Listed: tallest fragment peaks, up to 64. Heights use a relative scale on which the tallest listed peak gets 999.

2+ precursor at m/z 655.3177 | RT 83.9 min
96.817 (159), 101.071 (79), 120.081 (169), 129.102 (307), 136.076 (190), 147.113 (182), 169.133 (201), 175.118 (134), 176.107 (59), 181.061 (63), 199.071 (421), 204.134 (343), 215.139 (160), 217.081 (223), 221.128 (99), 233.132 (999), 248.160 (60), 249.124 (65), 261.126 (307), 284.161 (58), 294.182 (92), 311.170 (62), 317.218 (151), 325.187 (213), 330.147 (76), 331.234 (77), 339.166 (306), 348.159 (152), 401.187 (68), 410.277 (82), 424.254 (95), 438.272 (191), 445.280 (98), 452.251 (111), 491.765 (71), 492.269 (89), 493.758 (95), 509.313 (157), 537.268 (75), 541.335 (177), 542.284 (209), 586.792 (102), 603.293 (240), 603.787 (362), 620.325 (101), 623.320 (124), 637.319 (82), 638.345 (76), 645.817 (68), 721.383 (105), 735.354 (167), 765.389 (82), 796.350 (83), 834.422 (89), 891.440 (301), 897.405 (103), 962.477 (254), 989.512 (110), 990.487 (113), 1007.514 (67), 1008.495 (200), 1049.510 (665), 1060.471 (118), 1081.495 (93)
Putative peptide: M[Oxidation]ISAGVDSSDLAK (prob. 0.99)
Calculated mass: 1308.6231 Da
Intensity explained: 39%
Bonds covered: 8 of 12
Measured neutral mass: 1308.621 Da
Peaks accounted for: 129.102 [y1-H2O], 147.113 [y1], 233.132 [a2], 261.126 [b2], 284.161 [b3-CH4SO], 330.147 [b3-H2O], 331.234 [y3], 348.159 [b3], 401.187 [b4-H2O], 603.293 [y6-NH3], 620.325 [y6], 623.320 [p-CH4SO++], 735.354 [y7], 834.422 [y8], 891.440 [y9], 962.477 [y10], 1049.510 [y11]

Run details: The sample: organism: Synechococcus; treatment: cyanophage infection. enzyme=trypsin. Acquired on Q Exactive with HCD.